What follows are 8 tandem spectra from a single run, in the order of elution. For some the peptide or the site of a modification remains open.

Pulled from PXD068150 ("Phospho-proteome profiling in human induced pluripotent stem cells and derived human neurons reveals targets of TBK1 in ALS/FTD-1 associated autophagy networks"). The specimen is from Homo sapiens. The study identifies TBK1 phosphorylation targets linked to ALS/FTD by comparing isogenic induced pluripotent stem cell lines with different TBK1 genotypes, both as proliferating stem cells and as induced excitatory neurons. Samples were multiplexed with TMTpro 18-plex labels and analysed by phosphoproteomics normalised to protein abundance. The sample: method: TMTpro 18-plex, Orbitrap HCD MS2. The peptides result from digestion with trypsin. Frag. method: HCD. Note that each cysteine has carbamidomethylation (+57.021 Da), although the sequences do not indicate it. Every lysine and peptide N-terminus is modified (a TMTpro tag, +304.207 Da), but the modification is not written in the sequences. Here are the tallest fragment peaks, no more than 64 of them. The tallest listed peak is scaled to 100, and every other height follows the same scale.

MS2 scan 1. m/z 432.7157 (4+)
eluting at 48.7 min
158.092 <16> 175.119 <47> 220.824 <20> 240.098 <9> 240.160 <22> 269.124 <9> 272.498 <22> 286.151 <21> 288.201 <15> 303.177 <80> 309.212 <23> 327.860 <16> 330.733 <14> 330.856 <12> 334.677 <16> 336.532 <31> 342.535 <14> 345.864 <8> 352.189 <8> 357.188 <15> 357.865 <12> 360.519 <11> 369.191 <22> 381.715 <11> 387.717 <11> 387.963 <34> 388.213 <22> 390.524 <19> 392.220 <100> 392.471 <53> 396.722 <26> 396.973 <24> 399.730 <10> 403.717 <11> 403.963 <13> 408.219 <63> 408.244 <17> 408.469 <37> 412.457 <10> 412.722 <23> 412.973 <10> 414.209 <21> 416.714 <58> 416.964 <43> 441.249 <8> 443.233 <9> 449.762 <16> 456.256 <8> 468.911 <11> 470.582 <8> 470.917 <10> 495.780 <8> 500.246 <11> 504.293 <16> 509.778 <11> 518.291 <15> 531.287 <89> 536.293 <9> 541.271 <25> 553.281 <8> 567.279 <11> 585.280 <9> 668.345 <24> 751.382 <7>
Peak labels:
y1: 175.119
y2: 303.177
y4: 531.287
y5: 668.345
y5^2+: 334.677
b2^2+: 309.212
y1-17: 158.092
y2-17: 286.151
y3-18: 414.209
y6-64: 751.382
y9-98^2+: 585.280
b4-98^2+: 408.244
parent-98^4+: 408.219
parent-64^4+: 416.714
parent-98^4+ isotope: 408.469
parent-64^4+ isotope: 416.964
Potential peptides:
1) RRES(ph)M(ox)HVEQR: 99%
Modifications: phosphorylation on S4 and oxidation on M5
Calculated mass: 1726.8259 Da
Precursor mass error: +4.5 ppm

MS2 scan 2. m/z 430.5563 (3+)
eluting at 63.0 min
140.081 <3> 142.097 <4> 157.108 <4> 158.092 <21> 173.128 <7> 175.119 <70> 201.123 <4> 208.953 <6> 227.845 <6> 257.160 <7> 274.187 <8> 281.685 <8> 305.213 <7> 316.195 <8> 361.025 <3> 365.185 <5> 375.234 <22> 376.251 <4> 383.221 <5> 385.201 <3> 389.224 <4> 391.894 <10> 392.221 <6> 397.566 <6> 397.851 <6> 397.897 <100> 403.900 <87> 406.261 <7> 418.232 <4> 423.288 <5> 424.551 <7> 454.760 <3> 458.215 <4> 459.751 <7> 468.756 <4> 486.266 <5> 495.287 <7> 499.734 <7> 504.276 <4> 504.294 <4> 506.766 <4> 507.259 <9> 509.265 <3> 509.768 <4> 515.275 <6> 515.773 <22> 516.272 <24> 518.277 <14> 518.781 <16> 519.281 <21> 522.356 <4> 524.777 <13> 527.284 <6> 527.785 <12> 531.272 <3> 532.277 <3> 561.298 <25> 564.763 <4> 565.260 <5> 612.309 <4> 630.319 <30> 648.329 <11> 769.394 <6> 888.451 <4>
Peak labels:
y1: 175.119
y2: 274.187
y3: 375.234
y4: 504.276
y5: 561.298
b1: 406.261
b2^2+: 281.685
b3^2+: 365.185
b5^2+: 458.215
y1-18: 157.108
y1-17: 158.092
y2-17: 257.160
y4-18: 486.266
y6-98: 630.319
b3-98^2+: 316.195
b6-98^2+: 459.751
b6-18^2+: 499.734
parent-98^3+: 397.897
parent-18^3+: 424.551
internal-TV-28: 173.128
internal-TV: 201.123
whole tag: 305.213
Potential peptides:
1) TRS(ph)GETVR: 98%
Modifications: phosphorylation on S3
Calculated mass: 1288.6461 Da
Precursor mass error: +0.7 ppm

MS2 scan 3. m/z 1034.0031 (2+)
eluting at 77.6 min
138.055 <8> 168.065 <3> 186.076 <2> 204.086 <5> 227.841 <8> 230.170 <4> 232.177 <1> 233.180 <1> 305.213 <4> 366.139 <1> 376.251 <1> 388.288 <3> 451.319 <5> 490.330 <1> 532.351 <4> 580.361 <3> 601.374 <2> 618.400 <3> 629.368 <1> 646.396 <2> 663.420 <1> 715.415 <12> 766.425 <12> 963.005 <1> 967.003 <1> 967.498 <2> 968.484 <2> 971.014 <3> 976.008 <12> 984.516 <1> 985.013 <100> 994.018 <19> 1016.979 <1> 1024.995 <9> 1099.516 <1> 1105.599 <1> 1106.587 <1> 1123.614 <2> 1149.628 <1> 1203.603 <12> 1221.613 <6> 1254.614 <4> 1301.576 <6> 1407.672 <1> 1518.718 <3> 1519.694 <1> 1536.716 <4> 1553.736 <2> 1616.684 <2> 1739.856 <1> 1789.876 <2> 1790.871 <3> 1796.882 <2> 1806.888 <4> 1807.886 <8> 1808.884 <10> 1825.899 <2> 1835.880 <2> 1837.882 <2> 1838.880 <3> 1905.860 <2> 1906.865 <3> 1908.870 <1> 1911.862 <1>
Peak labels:
y1: 451.319
y2: 580.361
y4: 766.425
y6: 968.484
y9: 1254.614
b1: 376.251
b2: 532.351
b3: 646.396
b7: 1099.516
b9: 1301.576
b12: 1616.684
b3-17: 629.368
b4-98: 715.415
b9-98: 1203.603
b12-98: 1518.718
a3: 618.400
parent-98^2+: 985.013
parent-18^2+: 1024.995
whole tag: 305.213
Potential peptides:
1) ARNS(ph)GTQSDGEEK: 98%
Modifications: phosphorylation on S4
Calculated mass: 2065.9927 Da
Precursor mass error: -0.5 ppm

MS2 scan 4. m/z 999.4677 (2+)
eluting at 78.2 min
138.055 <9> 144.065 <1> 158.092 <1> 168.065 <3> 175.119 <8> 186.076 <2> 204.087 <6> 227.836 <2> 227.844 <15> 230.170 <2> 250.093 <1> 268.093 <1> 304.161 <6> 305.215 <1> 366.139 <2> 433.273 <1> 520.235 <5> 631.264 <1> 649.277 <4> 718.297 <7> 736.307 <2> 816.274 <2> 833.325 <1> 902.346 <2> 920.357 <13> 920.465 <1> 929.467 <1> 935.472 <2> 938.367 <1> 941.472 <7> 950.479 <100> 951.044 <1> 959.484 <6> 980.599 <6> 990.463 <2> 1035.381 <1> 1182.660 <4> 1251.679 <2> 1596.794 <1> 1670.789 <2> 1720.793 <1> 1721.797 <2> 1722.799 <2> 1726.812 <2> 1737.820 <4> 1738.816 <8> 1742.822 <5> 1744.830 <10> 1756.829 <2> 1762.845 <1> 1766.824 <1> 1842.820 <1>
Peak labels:
y1: 175.119
y2: 304.161
y4: 520.235
y5: 649.277
y6: 816.274
b1: 433.273
b3: 980.599
b5: 1182.660
y1-17: 158.092
y5-18: 631.264
y6-98: 718.297
y7-98: 833.325
y8-98: 920.357
y9-98: 1035.381
b6-98: 1251.679
b9-98: 1596.794
parent-98^2+: 950.479
parent-18^2+: 990.463
whole tag: 305.215
Potential peptides:
1) QKDSDS(ph)ESEER: 99%
Modifications: phosphorylation on S6
Calculated mass: 1996.9236 Da
Precursor mass error: -1.4 ppm

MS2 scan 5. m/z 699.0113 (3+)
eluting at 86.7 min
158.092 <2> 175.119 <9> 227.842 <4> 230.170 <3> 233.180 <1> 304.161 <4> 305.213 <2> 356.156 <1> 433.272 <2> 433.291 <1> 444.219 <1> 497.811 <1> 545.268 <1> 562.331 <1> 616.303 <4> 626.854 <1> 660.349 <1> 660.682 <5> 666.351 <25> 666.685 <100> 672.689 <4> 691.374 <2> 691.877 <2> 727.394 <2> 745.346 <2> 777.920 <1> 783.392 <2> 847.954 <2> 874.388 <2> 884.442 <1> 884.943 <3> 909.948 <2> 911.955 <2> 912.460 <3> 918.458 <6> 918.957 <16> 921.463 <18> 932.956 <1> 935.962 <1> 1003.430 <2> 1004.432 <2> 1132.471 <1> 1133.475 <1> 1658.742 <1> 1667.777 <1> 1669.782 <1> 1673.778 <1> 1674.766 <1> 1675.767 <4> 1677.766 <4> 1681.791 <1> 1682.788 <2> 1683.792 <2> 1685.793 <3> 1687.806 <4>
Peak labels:
y1: 175.119
y2: 304.161
b1: 433.272
b2^2+: 433.291
b3^2+: 497.811
b4^2+: 562.331
b5^2+: 626.854
b6^2+: 691.374
y1-17: 158.092
y4-98: 444.219
y5-98: 545.268
y6-98: 616.303
y7-98: 745.346
y8-98: 874.388
y9-98: 1003.430
y10-98: 1132.471
parent-98^3+: 666.351
whole tag: 305.213
b6^2+ isotope: 691.877
y9-98 isotope: 1004.432
y10-98 isotope: 1133.475
Potential peptides:
1) QKEEEEATAS(ph)ER: 85%
2) QKEEEEAT(ph)ASER: 15%
Same sequence; the site is what is uncertain.
Modifications: phosphorylation on S10
Calculated mass: 2094.0127 Da
Precursor mass error: -0.3 ppm

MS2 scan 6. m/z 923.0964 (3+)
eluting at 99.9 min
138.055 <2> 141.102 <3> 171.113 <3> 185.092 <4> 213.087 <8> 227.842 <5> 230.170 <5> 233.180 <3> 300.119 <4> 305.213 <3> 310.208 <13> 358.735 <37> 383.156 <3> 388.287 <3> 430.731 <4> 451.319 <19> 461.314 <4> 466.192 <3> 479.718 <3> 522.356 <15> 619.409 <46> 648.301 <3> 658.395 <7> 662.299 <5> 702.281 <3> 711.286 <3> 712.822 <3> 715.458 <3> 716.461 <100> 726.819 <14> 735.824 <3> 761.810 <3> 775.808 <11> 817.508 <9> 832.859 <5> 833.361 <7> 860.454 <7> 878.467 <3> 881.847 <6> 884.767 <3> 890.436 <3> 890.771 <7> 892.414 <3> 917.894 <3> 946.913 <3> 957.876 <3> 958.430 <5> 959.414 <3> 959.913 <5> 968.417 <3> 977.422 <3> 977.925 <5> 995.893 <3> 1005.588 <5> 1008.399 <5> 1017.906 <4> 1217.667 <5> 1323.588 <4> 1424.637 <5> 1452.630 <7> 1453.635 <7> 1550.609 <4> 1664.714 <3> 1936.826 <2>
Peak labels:
y1: 451.319
y2: 522.356
y3: 619.409
y3^2+: 310.208
y4: 716.461
y4^2+: 358.735
y5: 817.508
y7: 1005.588
y9: 1217.667
b1: 461.314
b5: 958.430
b5^2+: 479.718
b9^2+: 711.286
b10: 1550.609
b10^2+: 775.808
b12^2+: 881.847
b3-98: 658.395
b5-98: 860.454
b5-98^2+: 430.731
b9-98: 1323.588
b9-98^2+: 662.299
b9-18^2+: 702.281
b10-98: 1452.630
b10-98^2+: 726.819
b12-98: 1664.714
b12-98^2+: 832.859
b15-98^2+: 977.422
b15-17^2+: 1017.906
parent-98^3+: 890.436
internal-PD-28: 185.092
internal-PD: 213.087
internal-PDS: 300.119
whole tag: 305.213
b12-98^2+ isotope: 833.361
parent-98^3+ isotope: 890.771
b15-98^2+ isotope: 977.925
b10-98 isotope: 1453.635
Potential peptides:
1) RQS(ph)SDSCSEEPDSTTPPAK: 80%
2) RQSS(ph)DSCSEEPDSTTPPAK: 15%
Same sequence; the site is what is uncertain.

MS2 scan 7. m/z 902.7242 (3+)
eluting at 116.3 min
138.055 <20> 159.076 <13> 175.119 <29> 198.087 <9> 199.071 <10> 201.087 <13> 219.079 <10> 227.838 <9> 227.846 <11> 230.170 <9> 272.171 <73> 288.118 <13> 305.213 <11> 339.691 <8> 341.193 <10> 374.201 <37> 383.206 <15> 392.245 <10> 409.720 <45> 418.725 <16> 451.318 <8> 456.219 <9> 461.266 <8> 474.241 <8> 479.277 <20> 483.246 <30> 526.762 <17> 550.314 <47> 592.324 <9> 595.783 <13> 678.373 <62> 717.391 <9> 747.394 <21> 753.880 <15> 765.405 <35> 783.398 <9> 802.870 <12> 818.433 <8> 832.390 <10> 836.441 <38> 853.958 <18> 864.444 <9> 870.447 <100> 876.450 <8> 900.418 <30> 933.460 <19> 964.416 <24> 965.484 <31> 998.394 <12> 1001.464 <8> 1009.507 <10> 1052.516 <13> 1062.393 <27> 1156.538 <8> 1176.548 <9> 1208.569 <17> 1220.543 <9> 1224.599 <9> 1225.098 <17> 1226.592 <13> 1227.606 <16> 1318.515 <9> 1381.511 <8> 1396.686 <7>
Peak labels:
y1: 175.119
y2: 272.171
y8: 1062.393
y11: 1381.511
b1: 392.245
b2: 479.277
b3: 550.314
b4: 678.373
b5: 765.405
b6: 836.441
b7: 965.484
b8: 1052.516
b12: 1396.686
y3-98: 341.193
y4-98: 456.219
y8-98: 964.416
y8-64: 998.394
b2-18: 461.266
b5-18: 747.394
b6-18: 818.433
b10-18: 1208.569
internal-SA: 159.076
internal-AE: 201.087
internal-AM(ox): 219.079
internal-SAE: 288.118
whole tag: 305.213
Potential peptides:
1) SSAQSAESSSVAM(ox)TPTYM(ox)DS(ph)PR: 99%
Modifications: oxidation on M13, oxidation on M18 and phosphorylation on S20
Calculated mass: 2705.1522 Da
Precursor mass error: -0.5 ppm

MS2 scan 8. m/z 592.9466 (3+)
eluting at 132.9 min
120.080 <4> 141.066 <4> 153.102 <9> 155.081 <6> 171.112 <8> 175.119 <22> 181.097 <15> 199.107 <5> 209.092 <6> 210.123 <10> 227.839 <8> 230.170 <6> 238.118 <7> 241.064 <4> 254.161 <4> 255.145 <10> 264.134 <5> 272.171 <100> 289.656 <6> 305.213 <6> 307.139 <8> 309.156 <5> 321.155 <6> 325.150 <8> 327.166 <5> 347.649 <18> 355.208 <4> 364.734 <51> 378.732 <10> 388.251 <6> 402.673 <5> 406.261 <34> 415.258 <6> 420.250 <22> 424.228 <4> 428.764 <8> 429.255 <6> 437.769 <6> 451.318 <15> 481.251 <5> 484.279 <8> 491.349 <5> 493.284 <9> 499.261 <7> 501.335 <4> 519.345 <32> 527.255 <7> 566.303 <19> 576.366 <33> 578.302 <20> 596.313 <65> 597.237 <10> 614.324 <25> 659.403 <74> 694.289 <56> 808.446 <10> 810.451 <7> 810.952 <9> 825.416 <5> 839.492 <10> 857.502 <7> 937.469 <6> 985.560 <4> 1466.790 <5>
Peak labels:
y1: 175.119
y2: 272.171
y5: 597.237
y6: 694.289
y6^2+: 347.649
b1: 406.261
b2: 519.345
b3: 576.366
y2-18: 254.161
y2-17: 255.145
y3-98: 355.208
y5-98: 499.261
y6-98: 596.313
y7-18^2+: 402.673
y8-98: 825.416
b2-18: 501.335
b4-98: 659.403
b6-98: 857.502
b6-18: 937.469
b7-98: 985.560
a2: 491.349
internal-PG: 155.081
internal-LG: 171.112
internal-PT-18: 181.097
internal-PT: 199.107
internal-PTQ-18: 309.156
internal-PTQ: 327.166
whole tag: 305.213
Potential peptides:
1) TLGT(ph)PTQPGST(ph)PR: 98%
Modifications: phosphorylation on T4 and phosphorylation on T11
Calculated mass: 1775.8181 Da
Precursor mass error: -0.1 ppm